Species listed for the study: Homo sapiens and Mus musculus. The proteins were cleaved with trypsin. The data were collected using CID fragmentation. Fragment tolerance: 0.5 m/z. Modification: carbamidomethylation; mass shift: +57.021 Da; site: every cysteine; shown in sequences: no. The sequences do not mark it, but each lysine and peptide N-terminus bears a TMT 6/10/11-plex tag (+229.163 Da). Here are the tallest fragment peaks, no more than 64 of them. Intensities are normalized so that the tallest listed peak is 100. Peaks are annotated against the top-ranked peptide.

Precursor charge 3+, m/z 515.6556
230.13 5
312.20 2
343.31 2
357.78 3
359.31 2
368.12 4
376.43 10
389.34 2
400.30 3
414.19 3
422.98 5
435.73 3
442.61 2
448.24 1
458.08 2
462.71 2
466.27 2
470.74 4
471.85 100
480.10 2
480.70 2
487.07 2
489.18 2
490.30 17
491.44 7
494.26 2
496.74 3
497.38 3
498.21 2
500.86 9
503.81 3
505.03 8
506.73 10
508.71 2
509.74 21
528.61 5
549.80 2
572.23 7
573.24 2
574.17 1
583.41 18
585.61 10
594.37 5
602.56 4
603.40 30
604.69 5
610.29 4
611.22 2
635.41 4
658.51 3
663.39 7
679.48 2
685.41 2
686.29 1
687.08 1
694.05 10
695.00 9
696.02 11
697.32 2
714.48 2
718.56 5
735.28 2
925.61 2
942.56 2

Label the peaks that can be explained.
357.78 → b4++
376.43 → y1
471.85 → b6++
490.30 → y2
491.44 → y2 13C
497.38 → b2-NH3
509.74 → parent-H2O+++
528.61 → b7++
585.61 → b8++
603.40 → y3
718.56 → y4
942.56 → b6

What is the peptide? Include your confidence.
RQLSLDINK (0.99)

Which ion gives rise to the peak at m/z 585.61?
m/z 585.61 is identified as b8++, representing the first 8 residues (RQLSLDIN), charge 2+.

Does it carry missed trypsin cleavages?
The number of missed sites is 1: after R1.

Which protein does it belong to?
Bromodomain-containing protein 4 (BRD4, O60885, Homo sapiens), residues 616 to 624; number of other genes with the same peptide: 4.

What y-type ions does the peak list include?
y1, y2, y3 and y4.